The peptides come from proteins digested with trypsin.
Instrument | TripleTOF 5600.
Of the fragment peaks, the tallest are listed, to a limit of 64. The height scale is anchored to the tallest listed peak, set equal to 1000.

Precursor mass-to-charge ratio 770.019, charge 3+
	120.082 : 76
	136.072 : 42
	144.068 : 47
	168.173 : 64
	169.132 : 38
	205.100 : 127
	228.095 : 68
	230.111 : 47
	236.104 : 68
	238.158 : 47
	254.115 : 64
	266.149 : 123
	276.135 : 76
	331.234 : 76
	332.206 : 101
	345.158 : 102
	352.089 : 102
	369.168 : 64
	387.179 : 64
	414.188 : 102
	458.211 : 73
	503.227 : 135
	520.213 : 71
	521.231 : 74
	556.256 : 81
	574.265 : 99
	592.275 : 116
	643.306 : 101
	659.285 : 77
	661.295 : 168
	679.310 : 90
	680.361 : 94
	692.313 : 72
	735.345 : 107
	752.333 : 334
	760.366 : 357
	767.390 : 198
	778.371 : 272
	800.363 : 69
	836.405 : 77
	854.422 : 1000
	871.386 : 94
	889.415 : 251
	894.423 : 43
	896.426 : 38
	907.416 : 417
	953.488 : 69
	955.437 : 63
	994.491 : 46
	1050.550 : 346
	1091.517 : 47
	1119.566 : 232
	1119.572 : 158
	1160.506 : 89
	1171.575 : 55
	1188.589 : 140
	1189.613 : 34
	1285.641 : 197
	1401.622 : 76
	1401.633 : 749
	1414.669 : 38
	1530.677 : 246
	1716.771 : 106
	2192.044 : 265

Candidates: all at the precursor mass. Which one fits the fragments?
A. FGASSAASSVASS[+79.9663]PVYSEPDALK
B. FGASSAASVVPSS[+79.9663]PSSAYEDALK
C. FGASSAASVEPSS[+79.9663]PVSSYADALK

C fits best. In terms of matched b and y ions, the counts are 8 for A, 11 for B and 18 for C.

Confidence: good
Peak labels: y3 +ALK at 331.234; y6 +YAD at 680.361; y7 +S at 767.390; y8 +S at 854.422; y9 +V at 953.488; y10 +P at 1050.550; y13 +PSS[+79.9663] at 1401.633; y14 +E at 1530.677; y16 +SV at 1716.771; y17++ +A at 894.423; b2 +FG at 205.100; b3 +A at 276.135; b6 +SSA at 521.231; b7 +A at 592.275; b8 +S at 679.310; b9 +V at 778.371; b10 +E at 907.416; b12 +PS at 1091.517; y8-H2O at 836.405; y11-H3PO4 at 1119.566; y13-H2O++ at 692.313; b4-H2O at 345.158; b6-H2O at 503.227; b7-H2O at 574.265; b8-H2O at 661.295; b9-H2O at 760.366; b10-H2O at 889.415; b13-H3PO4 at 1160.506; int(PSS[+79.9663]) at 352.089; F immonium at 120.082